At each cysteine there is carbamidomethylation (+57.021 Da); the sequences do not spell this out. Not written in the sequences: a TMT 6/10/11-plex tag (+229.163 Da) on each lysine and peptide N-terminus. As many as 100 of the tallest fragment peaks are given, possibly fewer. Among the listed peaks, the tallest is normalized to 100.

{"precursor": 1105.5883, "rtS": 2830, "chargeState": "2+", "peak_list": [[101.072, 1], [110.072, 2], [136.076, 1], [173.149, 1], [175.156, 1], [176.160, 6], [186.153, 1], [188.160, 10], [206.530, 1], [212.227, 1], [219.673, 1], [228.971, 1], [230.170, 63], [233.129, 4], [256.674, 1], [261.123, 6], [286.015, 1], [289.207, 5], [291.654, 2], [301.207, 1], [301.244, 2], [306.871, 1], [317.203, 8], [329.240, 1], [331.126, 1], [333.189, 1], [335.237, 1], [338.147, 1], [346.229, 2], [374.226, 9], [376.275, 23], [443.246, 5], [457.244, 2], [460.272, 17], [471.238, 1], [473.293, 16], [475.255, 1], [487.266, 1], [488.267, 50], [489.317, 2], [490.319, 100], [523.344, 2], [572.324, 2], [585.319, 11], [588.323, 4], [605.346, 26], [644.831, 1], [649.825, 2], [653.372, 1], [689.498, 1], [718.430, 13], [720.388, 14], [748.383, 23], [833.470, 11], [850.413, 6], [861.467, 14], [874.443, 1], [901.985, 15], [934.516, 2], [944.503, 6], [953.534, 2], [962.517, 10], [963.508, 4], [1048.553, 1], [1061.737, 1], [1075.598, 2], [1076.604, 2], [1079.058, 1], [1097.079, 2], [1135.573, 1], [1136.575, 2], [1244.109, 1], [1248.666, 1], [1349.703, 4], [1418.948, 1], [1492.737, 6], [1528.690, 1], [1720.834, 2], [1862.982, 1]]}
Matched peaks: 490.319 [y2]; 230.170 [tag ion]; 488.267 [b3]; 605.346 [y3]; 748.383 [b5]; 376.275 [y1]; 460.272 [a3]; 473.293 [y2-NH3]; 720.388 [a5]; 861.467 [b6]; 718.430 [y4]; 585.319 [b4]; 833.470 [a6]; 962.517 [b7]; 374.226 [b2]; 317.203 [b1]; 944.503 [b7-H2O]; 261.123 [internal-PY]; 1492.737 [b12]; 289.207 [a1]; 1349.703 [y10]; 588.323 [y3-NH3]; 233.129 [internal-PY-CO]; 346.229 [a2]; 1076.604 [b8 iso1]; 1075.598 [b8]; 1097.079 [parent-NH3^2+]; 934.516 [a7]; 475.255 [internal-PYIT]; 101.072 [immonium Q]; 1248.666 [y9]; 1048.553 [y7]; 471.238 [b3-NH3]; 136.076 [immonium Y]; 1135.573 [y8]; 331.126 [internal-SQD]
Best candidate: SGNPYITLSSQDIN(deam)NK
Reliability: almost certain, 99%
Could also be: none close
Modified residues: deamidation on N14; Formula: C90[13C]8H158N22[15N]2O33; Error: -0.5 ppm; Bond coverage: 13 of 15; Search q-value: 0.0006; Source protein: Alpha-actinin-3 (Actn3, O88990); Protein positions: 601-616; Species: Mus musculus; Order not shown by the fragments: S10-D12

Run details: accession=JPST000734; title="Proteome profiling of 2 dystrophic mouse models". Biological source: Mus musculus. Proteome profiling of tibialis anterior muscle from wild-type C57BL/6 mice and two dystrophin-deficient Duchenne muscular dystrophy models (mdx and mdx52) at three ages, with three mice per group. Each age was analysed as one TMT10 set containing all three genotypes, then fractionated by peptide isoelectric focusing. Sample details: strain: C57BL/6 background; material: tibialis anterior muscle; health: mixed: healthy and Duchenne muscular dystrophy models; time: 16 weeks of age; multiplexed genotypes: wild type, mdx, mdx52 (3 mice each); fraction: IEF fraction 26. Protein cleavage by trypsin. Spectra from Q Exactive, fragmentation method HCD.